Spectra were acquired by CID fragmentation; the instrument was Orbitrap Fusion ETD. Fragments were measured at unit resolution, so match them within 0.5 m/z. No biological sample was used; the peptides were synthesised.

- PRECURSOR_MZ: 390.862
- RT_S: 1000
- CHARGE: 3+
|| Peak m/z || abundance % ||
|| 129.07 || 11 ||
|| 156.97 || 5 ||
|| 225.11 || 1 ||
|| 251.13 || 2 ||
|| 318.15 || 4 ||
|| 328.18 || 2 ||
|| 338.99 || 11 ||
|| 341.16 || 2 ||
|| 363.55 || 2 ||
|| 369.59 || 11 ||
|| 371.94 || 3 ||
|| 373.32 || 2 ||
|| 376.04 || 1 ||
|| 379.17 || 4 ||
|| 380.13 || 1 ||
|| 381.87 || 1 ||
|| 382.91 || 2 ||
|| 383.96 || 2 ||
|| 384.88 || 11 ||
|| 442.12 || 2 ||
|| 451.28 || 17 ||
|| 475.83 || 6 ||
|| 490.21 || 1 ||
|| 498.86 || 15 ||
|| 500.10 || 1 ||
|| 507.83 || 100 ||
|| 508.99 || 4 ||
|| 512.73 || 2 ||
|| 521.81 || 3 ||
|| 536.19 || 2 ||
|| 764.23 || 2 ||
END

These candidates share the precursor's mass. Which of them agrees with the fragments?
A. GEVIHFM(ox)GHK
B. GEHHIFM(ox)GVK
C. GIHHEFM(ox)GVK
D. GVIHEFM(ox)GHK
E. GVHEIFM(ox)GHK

D
b and y ions matched: 4 for A, 1 for B, 2 for C, 9 for D and 6 for E.

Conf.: very strong, 99%
What each peak is:
| m/z | ion |
|---|---|
| 129.07 | a2 or y1-18 |
| 156.97 | b2 |
| 318.15 | y5^2 |
| 338.99 | y8^3 |
| 371.94 | y9^3 |
| 379.17 | a4 |
| 382.91 | y6^2 |
| 384.88 | parent-18^3 |
| 451.28 | y7^2 |
| 498.86 | y8-18^2 |
| 507.83 | y8^2 |
| 536.19 | b5 |
| 764.23 | y6 |